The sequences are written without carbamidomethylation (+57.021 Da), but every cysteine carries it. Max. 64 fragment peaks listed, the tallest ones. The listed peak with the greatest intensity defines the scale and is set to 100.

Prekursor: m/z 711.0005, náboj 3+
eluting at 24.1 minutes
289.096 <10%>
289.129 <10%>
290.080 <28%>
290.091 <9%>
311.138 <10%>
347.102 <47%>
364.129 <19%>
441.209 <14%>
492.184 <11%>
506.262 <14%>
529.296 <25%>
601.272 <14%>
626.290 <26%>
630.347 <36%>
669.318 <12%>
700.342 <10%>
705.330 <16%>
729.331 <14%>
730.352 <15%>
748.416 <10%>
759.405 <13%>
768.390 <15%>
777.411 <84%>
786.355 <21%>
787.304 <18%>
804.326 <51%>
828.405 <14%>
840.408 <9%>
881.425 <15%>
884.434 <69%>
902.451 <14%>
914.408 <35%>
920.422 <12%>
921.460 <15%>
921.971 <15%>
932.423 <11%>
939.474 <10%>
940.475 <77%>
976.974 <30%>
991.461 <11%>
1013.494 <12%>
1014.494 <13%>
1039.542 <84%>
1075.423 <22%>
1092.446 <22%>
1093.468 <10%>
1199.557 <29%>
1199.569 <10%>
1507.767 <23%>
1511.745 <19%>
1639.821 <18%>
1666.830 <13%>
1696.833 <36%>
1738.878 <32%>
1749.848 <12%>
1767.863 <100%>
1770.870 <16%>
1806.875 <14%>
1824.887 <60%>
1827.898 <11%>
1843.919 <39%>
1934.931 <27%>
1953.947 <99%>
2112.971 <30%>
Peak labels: 364.129 = y3 +GQC; 492.184 = y5 +GA; 804.326 = y8 +PSQ; 932.423 = y9 +K; 1092.446 = y10 +C; 529.296 = b5; 630.347 = b6 +T; 777.411 = b7 +F; 940.475 = b8 +Y; 1039.542 = b9 +V; 1199.569 = b10 +C; 1511.745 = b13 +KPS; 1639.821 = b14 +Q; 1696.833 = b15 +G; 1767.863 = b16 +A; 884.434 = b16(2+); 1824.887 = b17 +G; 976.974 = b18(2+) +Q; 289.096 = y2-H2O; 290.080 = y2-NH3; 347.102 = y3-NH3; 787.304 = y8-NH3; 914.408 = y9-H2O; 1075.423 = y10-NH3; 759.405 = b7-H2O; 840.408 = b15-NH3(2+); 1749.848 = b16-H2O; 1806.875 = b17-H2O; 1934.931 = b18-H2O; 705.330 = precursor-NH3(3+); 289.129 = internal-CK; 311.138 = internal-FY; 441.209 = internal-PSQGA; 506.262 = internal-KETF
Sequence: TGIKETFYVCKPSQGAGQC (confidence 99%)
Modified residues: only the fixed ones
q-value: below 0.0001
From protein: Galactokinase (galK, P0A6T4)
Stretches of unproven order: T1-E5, P12-S13

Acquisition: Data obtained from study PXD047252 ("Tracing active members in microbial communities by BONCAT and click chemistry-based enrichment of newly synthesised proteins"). Organisms in this study: Saccharomyces cerevisiae and Escherichia coli str. K-12 substr. W3110. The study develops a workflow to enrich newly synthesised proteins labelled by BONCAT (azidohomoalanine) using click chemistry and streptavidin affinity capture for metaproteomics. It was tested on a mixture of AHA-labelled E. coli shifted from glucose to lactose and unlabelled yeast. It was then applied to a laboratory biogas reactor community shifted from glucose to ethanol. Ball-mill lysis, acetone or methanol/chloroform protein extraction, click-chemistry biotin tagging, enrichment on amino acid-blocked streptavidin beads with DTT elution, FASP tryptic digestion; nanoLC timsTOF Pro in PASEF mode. Sample conditions: extract: newly synthesised protein eluate (amino acid-blocked streptavidin beads). The enzyme used for digestion was trypsin. Analysis was carried out on Bruker Daltonics timsTOF series.